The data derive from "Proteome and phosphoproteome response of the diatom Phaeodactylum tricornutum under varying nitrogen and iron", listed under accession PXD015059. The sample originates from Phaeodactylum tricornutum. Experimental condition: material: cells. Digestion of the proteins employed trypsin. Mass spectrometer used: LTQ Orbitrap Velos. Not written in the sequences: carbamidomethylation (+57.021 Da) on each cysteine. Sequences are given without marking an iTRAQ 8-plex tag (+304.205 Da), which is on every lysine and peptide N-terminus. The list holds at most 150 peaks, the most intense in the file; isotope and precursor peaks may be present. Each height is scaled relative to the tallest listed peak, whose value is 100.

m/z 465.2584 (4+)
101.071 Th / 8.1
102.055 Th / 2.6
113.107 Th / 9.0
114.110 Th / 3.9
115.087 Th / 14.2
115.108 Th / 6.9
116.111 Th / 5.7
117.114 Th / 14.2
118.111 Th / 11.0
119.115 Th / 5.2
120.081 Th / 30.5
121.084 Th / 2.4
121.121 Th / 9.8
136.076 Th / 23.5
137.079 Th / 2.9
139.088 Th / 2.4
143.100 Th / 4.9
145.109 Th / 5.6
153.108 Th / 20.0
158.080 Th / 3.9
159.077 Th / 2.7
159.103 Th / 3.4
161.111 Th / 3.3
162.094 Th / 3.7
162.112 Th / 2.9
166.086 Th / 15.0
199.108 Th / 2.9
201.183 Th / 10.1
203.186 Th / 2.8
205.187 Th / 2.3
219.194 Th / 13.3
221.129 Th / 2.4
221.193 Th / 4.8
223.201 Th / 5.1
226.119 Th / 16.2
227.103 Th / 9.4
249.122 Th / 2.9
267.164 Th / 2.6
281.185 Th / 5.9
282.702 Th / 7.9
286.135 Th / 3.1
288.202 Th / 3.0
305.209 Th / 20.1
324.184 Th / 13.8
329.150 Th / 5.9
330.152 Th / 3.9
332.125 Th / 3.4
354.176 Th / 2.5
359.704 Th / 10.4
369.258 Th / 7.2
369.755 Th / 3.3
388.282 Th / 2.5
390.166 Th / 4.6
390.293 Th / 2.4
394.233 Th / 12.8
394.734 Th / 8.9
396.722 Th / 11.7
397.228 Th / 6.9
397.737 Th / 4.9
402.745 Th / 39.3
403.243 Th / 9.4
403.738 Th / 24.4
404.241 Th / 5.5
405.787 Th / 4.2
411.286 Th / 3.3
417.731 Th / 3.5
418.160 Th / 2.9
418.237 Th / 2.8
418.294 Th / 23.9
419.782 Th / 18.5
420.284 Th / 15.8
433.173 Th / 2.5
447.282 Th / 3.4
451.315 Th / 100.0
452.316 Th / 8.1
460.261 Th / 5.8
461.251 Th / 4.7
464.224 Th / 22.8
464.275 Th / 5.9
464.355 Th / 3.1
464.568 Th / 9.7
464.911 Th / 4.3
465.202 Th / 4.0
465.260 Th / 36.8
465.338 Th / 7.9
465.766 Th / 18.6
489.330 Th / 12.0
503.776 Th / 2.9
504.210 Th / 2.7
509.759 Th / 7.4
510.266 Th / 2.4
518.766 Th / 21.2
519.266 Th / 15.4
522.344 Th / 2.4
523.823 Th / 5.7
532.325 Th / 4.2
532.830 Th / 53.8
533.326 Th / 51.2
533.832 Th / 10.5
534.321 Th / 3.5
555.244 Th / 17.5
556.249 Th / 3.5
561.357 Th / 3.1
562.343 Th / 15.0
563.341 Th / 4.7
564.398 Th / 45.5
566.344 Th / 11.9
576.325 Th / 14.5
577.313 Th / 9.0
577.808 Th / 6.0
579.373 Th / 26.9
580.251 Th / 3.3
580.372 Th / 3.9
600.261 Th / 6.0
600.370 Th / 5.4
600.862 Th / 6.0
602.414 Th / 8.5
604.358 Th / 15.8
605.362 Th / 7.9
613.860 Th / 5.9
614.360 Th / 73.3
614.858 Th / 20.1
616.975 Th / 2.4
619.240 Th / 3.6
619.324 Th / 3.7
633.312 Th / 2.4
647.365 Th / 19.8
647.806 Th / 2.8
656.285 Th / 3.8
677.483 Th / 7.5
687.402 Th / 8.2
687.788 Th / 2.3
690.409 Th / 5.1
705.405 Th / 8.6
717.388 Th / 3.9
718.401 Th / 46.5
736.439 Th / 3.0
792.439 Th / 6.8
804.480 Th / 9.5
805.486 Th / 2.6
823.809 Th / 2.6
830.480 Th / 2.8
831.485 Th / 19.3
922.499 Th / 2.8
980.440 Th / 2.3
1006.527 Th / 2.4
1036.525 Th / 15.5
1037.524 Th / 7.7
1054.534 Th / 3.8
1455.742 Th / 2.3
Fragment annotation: 451.32 = y_1, 579.37 = y_2, 804.48 = y_4, 402.75 = y_4++, 460.26 = y_5++, 1006.53 = y_6, 503.78 = y_6++, 577.31 = y_7++, 418.29 = b_1, 604.36 = b_3, 705.41 = b_4, 1054.53 = b_7, 562.34 = y_2-NH3, 690.41 = y_3-NH3, 394.23 = y_4-NH3++, 619.32 = y_8-NH3++, 687.40 = b_4-H2O, 1036.53 = b_7-H2O, 390.29 = a_1, 465.26 = parent++++, 354.18 = internal PQQ, 101.07 = Imm-Q, 305.21 = whole tag, 113.11 = reporter, 114.11 = reporter, 115.11 = reporter, 116.11 = reporter, 117.11 = reporter, 118.11 = reporter, 119.12 = reporter, 121.12 = reporter, 394.73 = y_4-NH3++ M+1, 403.24 = y_4++ M+1, 452.32 = y_1 M+1, 563.34 = y_2-NH3 M+1, 580.37 = y_2 M+1, 605.36 = b_3 M+1, 805.49 = y_4 M+1, 1037.52 = b_7-H2O M+1
Possible identities:
- IDATFSDPQQK (99%)
Elemental formula: C68[13C]14H132N20[15N]2O26
Precursor error: -2.6 ppm
Bonds covered: 8 of 10
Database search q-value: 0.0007
Protein's organism: Phaeodactylum tricornutum
Neutral mass: 1857.004 Da